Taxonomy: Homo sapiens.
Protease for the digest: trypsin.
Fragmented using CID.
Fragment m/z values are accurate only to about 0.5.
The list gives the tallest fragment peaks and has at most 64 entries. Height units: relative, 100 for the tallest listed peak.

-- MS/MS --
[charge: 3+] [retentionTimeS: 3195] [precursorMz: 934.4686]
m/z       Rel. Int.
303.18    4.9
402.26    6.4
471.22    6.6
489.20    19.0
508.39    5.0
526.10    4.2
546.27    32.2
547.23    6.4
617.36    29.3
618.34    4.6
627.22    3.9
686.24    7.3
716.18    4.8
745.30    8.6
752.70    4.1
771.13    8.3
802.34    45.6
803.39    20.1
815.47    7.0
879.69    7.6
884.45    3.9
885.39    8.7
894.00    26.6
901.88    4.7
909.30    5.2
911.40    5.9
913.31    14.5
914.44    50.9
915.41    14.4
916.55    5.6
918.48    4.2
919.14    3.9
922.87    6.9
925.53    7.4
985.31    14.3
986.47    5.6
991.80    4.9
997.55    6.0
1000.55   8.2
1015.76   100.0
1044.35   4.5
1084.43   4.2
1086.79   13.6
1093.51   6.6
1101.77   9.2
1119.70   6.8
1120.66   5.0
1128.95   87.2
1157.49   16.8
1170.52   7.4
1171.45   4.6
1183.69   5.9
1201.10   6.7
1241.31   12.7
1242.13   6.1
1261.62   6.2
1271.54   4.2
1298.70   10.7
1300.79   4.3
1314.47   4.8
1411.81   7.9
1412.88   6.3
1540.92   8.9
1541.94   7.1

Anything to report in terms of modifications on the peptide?
Yes, report a TMT 6/10/11-plex tag on the N-terminus and carbamidomethylation on C13.

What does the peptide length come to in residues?
The peptide has 24 residues.

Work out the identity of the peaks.
y2 (303.18), y3 (402.26), y4 (489.20), y5 (546.27), y5 M+1 (547.23), y6 (617.36), y6 M+1 (618.34), b4 (686.24), y7 (745.30), y14^2 (752.70), b12^2 (771.13), y8 (802.34), y8 M+1 (803.39), b5 (815.47), b14^2 (879.69), y17-17^2 or y17-18^2 (885.39), y17^2 (894.00), b6 (914.44), b6 M+1 (915.41), y19-18^2 or y19-17^2 (985.31), b7-18 (997.55), b16^2 (1000.55), b7 (1015.76), y11 (1101.77), b19-18^2 (1119.70), b19^2 (1128.95), b9 (1183.69), b22-18^2 (1241.31), y12 (1261.62), b10 (1298.70), b11 (1411.81), b11 M+1 (1412.88), b12 (1540.92), b12 M+1 (1541.94)

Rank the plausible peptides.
{"[+229.1629]-QLSQEVTPADLEC[+57.0215]GLEGQAGSVQR": 0.99}